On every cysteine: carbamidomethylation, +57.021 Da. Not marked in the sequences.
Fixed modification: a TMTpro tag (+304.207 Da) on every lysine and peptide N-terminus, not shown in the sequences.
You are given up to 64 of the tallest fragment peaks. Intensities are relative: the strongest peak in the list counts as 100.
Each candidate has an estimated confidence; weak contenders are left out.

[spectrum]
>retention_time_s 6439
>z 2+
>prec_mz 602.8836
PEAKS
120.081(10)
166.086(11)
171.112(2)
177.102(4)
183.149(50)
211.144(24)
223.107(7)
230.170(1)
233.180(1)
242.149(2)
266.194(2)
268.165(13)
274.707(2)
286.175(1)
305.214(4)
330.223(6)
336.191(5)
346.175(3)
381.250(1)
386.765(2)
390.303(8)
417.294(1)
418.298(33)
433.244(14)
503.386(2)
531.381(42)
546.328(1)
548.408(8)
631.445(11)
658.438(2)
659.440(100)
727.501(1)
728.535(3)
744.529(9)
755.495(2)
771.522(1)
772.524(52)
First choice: LLQLPLGF
Chance of being right: 0.99
Other contenders: none close
Mods: only the fixed ones | Elemental formula: C53[13C]7H98N10[15N]2O13 | Calculated monoisotopic mass: 1203.7552 Da | Matched intensity: 91% | Backbone bonds with an ion: 7 of 7 | Protein match: N-acetylmuramoyl-L-alanine amidase (PGLYRP2, Q96PD5) | Position in protein: 399-406
Interpreted peaks:
ion	m/z
imm(F)	120.081
y1	166.086
int(LG)	171.112
int(LP-CO)	183.149
int(LP)	211.144
y2	223.107
int(LQ)	242.149
int(PLG)	268.165
tag ion	305.214
y3	336.191
int(LPLG)	381.250
a1	390.303
b1	418.298
y4	433.244
a2	503.386
b2	531.381
y5	546.328
a3	631.445
b3	659.440
a4	744.529
b4-NH3	755.495
b4	772.524

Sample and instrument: Biological source: Homo sapiens. Cleaved with trypsin. Mass spectrometer: Orbitrap Exploris 480. Fragmentation method: HCD.